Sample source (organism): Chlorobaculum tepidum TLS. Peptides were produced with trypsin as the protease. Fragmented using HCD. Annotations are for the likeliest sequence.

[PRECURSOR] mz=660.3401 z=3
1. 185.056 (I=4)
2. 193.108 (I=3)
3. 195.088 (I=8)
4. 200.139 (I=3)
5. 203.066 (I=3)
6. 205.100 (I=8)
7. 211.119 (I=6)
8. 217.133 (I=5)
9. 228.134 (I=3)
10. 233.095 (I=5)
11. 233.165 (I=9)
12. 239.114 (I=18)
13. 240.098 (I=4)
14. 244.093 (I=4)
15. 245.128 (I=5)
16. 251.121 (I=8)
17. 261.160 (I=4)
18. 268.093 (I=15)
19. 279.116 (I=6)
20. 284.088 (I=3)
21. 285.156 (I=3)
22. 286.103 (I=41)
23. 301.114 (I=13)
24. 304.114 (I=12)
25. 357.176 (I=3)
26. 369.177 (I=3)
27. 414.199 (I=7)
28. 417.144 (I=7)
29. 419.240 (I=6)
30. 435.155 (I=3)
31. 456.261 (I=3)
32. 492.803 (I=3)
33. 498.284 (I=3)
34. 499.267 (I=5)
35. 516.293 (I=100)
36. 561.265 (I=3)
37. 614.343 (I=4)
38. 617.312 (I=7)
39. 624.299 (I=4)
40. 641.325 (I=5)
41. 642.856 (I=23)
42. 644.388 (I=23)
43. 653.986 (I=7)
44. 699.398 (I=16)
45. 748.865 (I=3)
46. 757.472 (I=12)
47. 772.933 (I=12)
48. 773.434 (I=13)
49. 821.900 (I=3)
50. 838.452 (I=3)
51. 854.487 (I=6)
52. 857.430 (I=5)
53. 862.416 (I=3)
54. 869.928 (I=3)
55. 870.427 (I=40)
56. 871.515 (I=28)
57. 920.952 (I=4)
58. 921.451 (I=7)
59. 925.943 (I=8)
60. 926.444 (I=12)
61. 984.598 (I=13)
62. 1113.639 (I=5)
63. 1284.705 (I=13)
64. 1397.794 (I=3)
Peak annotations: 185.06 b2-H2O, 200.14 internal-IN-CO, 203.07 b2, 205.10 internal-TM-CO, 217.13 internal-PF-CO, 228.13 internal-IN, 233.10 internal-TM, 233.17 internal-FL-CO, 244.09 internal-NE, 245.13 internal-PF, 251.12 internal-MF-CO, 261.16 internal-FL, 279.12 internal-MF, 285.16 internal-LGN, 286.10 b3-H2O, 301.11 internal-GNE, 304.11 b3, 357.18 internal-NEI, 414.20 internal-LGNE, 417.14 b4-H2O, 419.24 y3, 435.16 b4, 492.80 y8++, 498.28 y4-H2O, 499.27 y4-NH3, 516.29 y4, 614.34 y10++, 642.86 y11++, 644.39 y5, 699.40 y12++, 757.47 y6, 772.93 y13++, 773.43 y13++ iso1, 838.45 y14++, 854.49 y7-NH3, 871.52 y7, 984.60 y8, 1113.64 y9, 1284.71 y11, 1397.79 y12
Call: DSTMFLGNEINLKPPFR
Posterior probability: 99%
Chemical formula: C89H139N23O26S; Mass error: +0.1 ppm; Intensity explained: 72%; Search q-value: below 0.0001; Organism: Chlorobaculum tepidum